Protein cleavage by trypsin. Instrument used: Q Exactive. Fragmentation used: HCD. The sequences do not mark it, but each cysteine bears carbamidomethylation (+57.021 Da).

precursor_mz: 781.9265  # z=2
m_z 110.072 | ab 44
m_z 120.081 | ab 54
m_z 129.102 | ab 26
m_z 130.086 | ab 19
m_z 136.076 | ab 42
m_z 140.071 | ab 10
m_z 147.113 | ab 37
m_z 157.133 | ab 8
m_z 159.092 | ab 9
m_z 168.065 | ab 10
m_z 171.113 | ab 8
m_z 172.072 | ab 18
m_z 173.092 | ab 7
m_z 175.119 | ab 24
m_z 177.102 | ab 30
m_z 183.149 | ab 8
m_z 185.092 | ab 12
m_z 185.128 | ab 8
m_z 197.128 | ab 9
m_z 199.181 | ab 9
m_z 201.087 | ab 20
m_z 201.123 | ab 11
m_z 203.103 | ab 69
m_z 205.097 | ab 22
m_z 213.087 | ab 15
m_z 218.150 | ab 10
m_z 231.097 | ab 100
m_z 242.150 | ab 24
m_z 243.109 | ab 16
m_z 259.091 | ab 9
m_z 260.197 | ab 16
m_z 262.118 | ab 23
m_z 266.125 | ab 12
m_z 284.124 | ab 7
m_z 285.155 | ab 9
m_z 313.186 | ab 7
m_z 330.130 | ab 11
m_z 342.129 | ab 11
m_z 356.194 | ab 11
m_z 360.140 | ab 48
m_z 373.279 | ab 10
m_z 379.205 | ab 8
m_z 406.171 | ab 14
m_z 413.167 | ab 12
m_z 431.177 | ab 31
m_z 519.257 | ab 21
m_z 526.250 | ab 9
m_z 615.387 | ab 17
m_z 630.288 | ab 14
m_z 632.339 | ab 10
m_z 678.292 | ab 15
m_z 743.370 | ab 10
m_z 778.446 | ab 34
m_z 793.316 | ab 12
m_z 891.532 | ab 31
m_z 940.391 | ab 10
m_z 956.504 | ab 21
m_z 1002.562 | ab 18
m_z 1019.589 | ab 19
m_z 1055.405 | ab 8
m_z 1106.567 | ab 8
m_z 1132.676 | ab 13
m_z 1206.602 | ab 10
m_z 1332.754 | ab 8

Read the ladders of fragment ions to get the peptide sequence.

Precursor: m/z 781.9265; charge: 2+; neutral mass: 1561.838 Da.

y-ion ladder, read starting at the C-terminus, from H2O plus a proton (19.018):
y1 147.113: +128.095 = K
y2 260.197: +113.084 = L/I
y3 373.279: +113.082 = L/I
y5 615.387: +242.108 = tentatively E + L/I, or N + Q, order unknown
y6 778.446: +163.059 = Y
y7 891.532: +113.086 = L/I
y8 1019.589: +128.057 = Q
y9 1132.676: +113.087 = L/I
y11 1332.754: +200.078 = tentatively A + E, order unknown
Remainder from the last y ion to MH+: 230.09 = tentatively E + T, or M + V, order unknown

b ions read from the N-terminal end; the starting point is a proton (1.007):
b2 231.097: +230.090 = tentatively E + T, or M + V, order unknown
b3 360.140: +129.043 = E
b4 431.177: +71.037 = A

That gives <230.090>EALQLY<242.108>LLK; these steps do not settle the rest. Mass does not tell L from I, so L stands for either.

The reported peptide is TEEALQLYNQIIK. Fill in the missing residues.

Gap 230.090 -> TE (230.090)
Gap 242.108 -> NQ (242.102)
The peptide's calculated mass is 1561.835 Da.

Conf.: 0.99
Fragment annotation: b2 = 231.097, a2 = 203.103, b3 = 360.140, Y immonium = 136.076, y1 = 147.113, y6 = 778.446, b4 = 431.177, y7 = 891.532, y1-H2O = 129.102, internal-LQ = 242.150, internal-QLYN = 519.257, internal-EA = 201.087, y1-NH3 = 130.086, y8 = 1019.589, y8-NH3 = 1002.562, y5 = 615.387, y2 = 260.197, internal-NQ = 243.109, b2-H2O = 213.087, internal-YNQ = 406.171, y9 = 1132.676, b4-H2O = 413.167, internal-EEA = 330.130, internal-NQI = 356.194, b3-H2O = 342.129, y3 = 373.279, internal-EE = 259.091, b5-H2O = 526.250, internal-AL = 185.128, internal-AL-CO = 157.133, y11 = 1332.754, internal-EA-CO = 173.092, internal-ALQ = 313.186